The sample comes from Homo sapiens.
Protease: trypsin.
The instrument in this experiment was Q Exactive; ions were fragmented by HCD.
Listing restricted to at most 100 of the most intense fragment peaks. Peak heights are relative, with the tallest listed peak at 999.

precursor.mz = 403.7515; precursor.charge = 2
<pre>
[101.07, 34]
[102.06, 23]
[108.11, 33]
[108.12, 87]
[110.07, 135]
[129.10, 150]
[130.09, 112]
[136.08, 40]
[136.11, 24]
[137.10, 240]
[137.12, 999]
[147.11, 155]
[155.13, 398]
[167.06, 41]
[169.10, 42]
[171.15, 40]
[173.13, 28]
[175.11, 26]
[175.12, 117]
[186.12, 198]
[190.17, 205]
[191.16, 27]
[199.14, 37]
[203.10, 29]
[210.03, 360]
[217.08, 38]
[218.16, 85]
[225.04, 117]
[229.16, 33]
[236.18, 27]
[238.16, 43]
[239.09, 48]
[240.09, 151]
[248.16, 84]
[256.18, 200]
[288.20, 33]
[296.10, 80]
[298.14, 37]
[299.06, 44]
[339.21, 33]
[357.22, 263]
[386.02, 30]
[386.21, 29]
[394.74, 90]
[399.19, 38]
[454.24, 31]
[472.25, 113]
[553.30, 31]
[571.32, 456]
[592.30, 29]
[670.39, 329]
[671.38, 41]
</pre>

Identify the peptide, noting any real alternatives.
K[Label:13C(6)15N(2)]VVDTTK[Label:13C(6)15N(2)], confident, 99%

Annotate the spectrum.
| m/z | ion |
|---|---|
| 137.12 | y1-H2O |
| 155.13 | y1 |
| 236.18 | b2 |
| 238.16 | y2-H2O |
| 256.18 | y2 |
| 339.21 | y3-H2O |
| 357.22 | y3 |
| 454.24 | y4-H2O |
| 472.25 | y4 |
| 553.30 | y5-H2O |
| 571.32 | y5 |
| 670.39 | y6 |

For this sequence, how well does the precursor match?
The m/z should be 403.7513 in theory, so the error is +0.5 ppm.

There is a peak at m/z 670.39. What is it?
The peak at m/z 670.39 belongs to y6, i.e. the last 6 residues (VVDTTK), charge 1+.